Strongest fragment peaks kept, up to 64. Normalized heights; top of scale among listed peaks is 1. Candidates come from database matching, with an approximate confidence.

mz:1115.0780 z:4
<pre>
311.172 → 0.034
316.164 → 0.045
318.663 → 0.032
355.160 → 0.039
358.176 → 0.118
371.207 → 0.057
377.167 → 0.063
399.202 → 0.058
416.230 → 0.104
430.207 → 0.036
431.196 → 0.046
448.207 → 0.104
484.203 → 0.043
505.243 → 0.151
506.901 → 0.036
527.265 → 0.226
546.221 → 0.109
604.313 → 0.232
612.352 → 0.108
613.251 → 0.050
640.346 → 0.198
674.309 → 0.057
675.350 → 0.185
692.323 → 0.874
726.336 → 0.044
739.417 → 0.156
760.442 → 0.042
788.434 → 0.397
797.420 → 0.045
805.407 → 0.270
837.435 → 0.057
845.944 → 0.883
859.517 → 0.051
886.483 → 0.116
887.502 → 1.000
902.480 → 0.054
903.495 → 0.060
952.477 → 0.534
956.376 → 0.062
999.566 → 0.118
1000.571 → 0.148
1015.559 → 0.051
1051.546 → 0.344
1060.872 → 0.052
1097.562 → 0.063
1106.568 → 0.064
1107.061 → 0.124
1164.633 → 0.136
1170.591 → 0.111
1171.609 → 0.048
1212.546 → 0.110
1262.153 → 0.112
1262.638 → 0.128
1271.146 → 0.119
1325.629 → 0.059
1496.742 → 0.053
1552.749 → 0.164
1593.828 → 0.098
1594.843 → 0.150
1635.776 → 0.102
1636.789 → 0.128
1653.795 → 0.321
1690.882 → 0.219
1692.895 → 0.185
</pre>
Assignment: NIPPYFVALVPQEEELDDQKIQVTPPGFQLVFLPFADDK
How sure: 90%
PTMs: none
Molecular formula: C210H314N46O61
Theoretical neutral mass: 4456.2883 Da
Share of listed intensity explained: 54%
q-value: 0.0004
Fragment annotation:
845.944	y15(2+)
692.323	y6
952.477	y8
1051.546	y9
805.407	y7
604.313	int(PPYFV)
527.265	int(PPGFQ)
1690.882	y15
640.346	int(PPGFQL)
675.350	int(PPYFVA)
505.243	int(PPYF)
1594.843	y14 M+1
1164.633	y10
358.176	int(PPY)
546.221	int(PFADD)
448.207	y4
1593.828	y14
377.167	y3
399.202	int(PPGF)
837.435	y15-17(2+)
674.309	y6-18
902.480	b8
1015.559	b9
431.196	int(PFAD)
797.420	y14(2+)
316.164	int(PFA)
484.203	int(PQEE)
355.160	int(PQE)
430.207	int(PGFQ)

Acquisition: The sample was taken from Homo sapiens. Sample conditions: strain: HEK293T; material: cells; treatment: paclitaxel (mitotic arrest); time: mitosis; medium: DMEM with 10% fetal bovine serum; extract: anti-FLAG immunoprecipitation, in-gel digest. Enzyme: trypsin. Setup: Q Exactive HF, HCD.